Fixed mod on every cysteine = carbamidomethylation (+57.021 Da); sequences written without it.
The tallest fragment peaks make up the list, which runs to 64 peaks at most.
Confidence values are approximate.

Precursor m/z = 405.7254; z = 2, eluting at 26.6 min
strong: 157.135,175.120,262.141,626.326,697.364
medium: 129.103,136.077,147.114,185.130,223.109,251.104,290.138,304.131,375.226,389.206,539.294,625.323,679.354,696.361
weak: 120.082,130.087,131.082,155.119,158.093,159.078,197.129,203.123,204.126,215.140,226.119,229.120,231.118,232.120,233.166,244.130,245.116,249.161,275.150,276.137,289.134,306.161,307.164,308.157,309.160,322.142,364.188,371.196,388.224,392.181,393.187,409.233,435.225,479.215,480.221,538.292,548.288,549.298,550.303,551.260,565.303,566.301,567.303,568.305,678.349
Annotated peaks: 147.114: y1 +K | 262.141: y2 +D | 375.226: y3 +L | 538.292: y4 +Y | 625.323: y5 +S | 696.361: y6 +A | 185.130: b2 +LA | 435.225: b4 +SY | 129.103: y1-H2O | 130.087: y1-NH3 | 244.130: y2-H2O | 245.116: y2-NH3 | 678.349: y6-H2O | 157.135: a2 | 304.131: int(ASY-H2O) | 322.142: int(ASY) | 364.188: int(SYL) | 392.181: int(YLD) | 479.215: int(SYLD) | 136.077: Imm-Y | 539.294: y4 iso1 | 626.326: y5 iso1 | 679.354: y6-H2O iso1 | 697.364: y6 iso1
Peptide candidates:
- LASYLDK selected as M+1 - 90%
Elemental formula: C37H60N8O12
Monoisotopic mass: 808.4331 Da
Intensity explained: 57%
Bond coverage: 6 of 6
Residues the ladder does not order: none

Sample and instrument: This sample is of Trichoplusia ni origin. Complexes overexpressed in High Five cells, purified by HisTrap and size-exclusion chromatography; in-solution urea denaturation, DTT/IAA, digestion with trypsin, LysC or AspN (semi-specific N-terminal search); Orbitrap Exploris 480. The sample: strain: High Five cells; material: purified recombinant human UBR4/KCMF1/CALM1 complex with copurified insect proteins; extract: HisTrap affinity and size-exclusion purification. The digestion used trypsin. Run on Orbitrap Exploris 480, fragmented with HCD.